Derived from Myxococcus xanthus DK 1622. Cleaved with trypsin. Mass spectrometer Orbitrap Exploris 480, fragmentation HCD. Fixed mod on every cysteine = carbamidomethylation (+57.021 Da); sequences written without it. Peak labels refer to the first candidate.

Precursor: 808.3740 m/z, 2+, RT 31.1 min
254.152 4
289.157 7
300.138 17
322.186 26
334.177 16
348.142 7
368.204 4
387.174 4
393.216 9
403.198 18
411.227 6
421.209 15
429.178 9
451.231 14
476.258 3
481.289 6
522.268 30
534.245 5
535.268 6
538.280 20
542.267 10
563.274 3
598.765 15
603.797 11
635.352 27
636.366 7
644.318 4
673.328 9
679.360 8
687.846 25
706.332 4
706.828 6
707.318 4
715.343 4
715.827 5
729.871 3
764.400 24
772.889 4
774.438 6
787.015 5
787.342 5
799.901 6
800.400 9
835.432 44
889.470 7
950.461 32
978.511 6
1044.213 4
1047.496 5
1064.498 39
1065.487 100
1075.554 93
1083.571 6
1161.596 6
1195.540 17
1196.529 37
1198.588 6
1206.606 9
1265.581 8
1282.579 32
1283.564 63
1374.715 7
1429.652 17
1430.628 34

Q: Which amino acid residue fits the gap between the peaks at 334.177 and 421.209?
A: Observed difference: 87.032. Matching residue: serine (S). Residue mass: 87.032.

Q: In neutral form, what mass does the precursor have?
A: 1614.733 Da. Working: subtract the proton mass 1.00728 from the m/z, then multiply by 2.

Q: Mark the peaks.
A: 322.186 y2 | 451.231 y3 | 522.268 y4 | 635.352 y5 | 764.400 y6 | 835.432 y7 | 950.461 y8 | 1064.498 y9 | 1195.540 y10 | 1282.579 y11 | 1429.652 y12 | 334.177 b3 | 421.209 b4 | 403.198 b4-H2O | 534.245 b5-H2O | 393.216 a4

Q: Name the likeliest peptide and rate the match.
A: SVFSMNDAEIAEFR (confidence 0.99)

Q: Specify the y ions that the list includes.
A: y2, y3, y4, y5, y6, y7, y8, y9, y10, y11 and y12.

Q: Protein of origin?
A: Lipoprotein-releasing system ATP-binding protein LolD (lolD, Q1D382), residues 70 to 83.

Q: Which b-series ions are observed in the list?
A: b3 and b4.

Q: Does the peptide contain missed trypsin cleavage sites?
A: Count: 0.